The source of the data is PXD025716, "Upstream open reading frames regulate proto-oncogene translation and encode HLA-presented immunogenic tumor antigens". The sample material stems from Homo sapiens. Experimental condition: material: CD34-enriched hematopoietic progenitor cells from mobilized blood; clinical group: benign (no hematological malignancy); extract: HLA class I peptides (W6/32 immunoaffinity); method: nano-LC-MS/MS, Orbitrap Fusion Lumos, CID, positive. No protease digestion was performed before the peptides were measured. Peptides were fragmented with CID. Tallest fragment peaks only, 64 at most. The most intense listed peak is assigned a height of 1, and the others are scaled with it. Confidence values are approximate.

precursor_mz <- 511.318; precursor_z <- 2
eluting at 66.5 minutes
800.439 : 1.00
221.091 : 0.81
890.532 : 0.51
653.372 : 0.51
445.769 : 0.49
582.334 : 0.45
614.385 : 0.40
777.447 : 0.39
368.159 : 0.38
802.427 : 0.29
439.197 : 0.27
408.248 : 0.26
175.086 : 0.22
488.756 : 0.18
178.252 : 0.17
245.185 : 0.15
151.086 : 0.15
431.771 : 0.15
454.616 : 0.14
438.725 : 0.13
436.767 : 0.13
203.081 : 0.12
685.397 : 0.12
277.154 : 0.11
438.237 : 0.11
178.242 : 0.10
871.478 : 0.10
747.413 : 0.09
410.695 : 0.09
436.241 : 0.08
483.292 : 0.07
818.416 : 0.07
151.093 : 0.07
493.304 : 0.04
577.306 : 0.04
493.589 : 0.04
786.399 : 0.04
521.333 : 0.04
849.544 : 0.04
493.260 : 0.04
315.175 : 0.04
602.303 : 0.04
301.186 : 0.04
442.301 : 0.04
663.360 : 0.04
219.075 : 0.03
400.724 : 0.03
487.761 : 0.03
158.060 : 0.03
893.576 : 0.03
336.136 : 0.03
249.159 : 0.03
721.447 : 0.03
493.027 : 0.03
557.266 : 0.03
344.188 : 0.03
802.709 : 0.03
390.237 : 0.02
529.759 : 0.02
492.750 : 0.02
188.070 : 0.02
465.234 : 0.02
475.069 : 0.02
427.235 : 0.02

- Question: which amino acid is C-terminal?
  That is leucine or isoleucine (L/I).

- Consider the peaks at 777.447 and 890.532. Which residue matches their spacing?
  With a residue mass of 113.084, leucine or isoleucine (L/I) matches the gap of 113.085.

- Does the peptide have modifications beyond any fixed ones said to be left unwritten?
  None.

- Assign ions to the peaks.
  245.185 → y2
408.248 → y3
521.333 → y4
721.447 → y6
849.544 → y7
301.186 → b3
614.385 → b6
777.447 → b7
890.532 → b8
445.769 → b8^2
390.237 → y3-18
483.292 → b5-18
436.767 → b8-18^2
442.301 → int KTVI

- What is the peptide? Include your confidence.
  ATKTVIYLL
ID confidence: 99%

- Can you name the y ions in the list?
  y2, y3, y4, y6 and y7.

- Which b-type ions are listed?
  b3, b6, b7 and b8.

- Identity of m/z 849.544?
  For m/z 849.544, the assignment is y7: the last 7 residues (KTVIYLL), charge 1+.

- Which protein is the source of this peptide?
  Transmembrane protein 164 (TMEM164, Q5U3C3), residues 112 to 120.